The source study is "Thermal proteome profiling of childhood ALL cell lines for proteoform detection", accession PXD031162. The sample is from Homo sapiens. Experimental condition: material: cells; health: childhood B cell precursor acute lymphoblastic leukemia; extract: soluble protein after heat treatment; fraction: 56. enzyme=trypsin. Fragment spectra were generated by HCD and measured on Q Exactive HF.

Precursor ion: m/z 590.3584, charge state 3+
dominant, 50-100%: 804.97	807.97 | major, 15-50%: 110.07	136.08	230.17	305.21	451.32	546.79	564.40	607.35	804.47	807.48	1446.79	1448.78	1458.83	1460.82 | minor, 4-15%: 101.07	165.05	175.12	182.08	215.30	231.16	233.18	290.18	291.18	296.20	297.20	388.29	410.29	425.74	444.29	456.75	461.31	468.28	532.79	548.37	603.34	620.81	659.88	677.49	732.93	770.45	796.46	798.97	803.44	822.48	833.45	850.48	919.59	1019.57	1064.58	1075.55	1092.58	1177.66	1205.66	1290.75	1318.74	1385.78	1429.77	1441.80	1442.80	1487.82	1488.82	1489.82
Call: (+304.21)-RYPEGGQILK(+304.21)
Confidence in the match: near certain
Alternatives: none
PTMs: a TMTpro tag on the N-terminus and a TMTpro tag on K10 | Monoisotopic mass: 1768.0492 Da | Mass error: +2.3 ppm | Explained intensity: 37% | Backbone bonds with an ion: 5 of 9 | From protein: Sacsin (SACS, Q9NZJ4) | Location: 106-115 | Species: Homo sapiens | Neutral mass: 1768.053 Da | Order not fixed by the main ion series: Y2-E4, G5-Q7
What each peak is: 101.07 = Imm-Q, 136.08 = Imm-Y, 231.16 = b1++, 305.21 = whole tag, 425.74 = b4++, 451.32 = y1, 461.31 = b1, 546.79 = b7++, 564.40 = y2, 603.34 = b8++, 607.35 = b2-NH3, 659.88 = b9++, 677.49 = y3, 822.48 = a4, 833.45 = b4-NH3, 850.48 = b4, 919.59 = y6, 1064.58 = a7, 1075.55 = b7-NH3, 1092.58 = b7, 1177.66 = a8, 1205.66 = b8, 1290.75 = y9-H2O, 1318.74 = b9